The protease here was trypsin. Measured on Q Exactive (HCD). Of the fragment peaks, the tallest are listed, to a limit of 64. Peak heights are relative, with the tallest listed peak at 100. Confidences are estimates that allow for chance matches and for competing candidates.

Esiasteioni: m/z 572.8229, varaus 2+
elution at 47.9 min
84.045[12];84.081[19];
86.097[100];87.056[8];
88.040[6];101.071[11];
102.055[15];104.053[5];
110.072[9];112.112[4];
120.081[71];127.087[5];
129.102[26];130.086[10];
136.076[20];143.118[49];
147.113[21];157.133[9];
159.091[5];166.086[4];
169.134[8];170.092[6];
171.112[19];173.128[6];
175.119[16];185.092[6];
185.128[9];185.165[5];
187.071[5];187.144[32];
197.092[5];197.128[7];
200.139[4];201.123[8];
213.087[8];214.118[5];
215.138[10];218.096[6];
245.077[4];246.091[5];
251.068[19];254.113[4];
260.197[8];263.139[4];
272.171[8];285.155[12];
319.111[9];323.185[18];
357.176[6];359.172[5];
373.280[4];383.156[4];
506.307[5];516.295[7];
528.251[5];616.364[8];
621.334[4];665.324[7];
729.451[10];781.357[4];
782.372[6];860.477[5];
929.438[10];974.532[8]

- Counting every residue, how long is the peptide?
  Residue count: 10.

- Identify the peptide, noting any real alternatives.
  1) AVNMIQDILK | secure, 99%

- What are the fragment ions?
  84.045 imm. Q-17
84.081 imm. K-17
86.097 imm. L/I
87.056 imm. N
88.040 imm. D
101.071 imm. Q
104.053 imm. M
129.102 y1-18
130.086 y1-17
143.118 a2
147.113 y1
171.112 b2
260.197 y2
285.155 b3
357.176 int(IQD)
359.172 int(NMI)
373.280 y3
616.364 y5
729.451 y6
974.532 y8

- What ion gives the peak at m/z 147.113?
  m/z 147.113 is due to y1, that is, the last residue (K), charge 1+.

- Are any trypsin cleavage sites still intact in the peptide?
  Missed cleavages: none.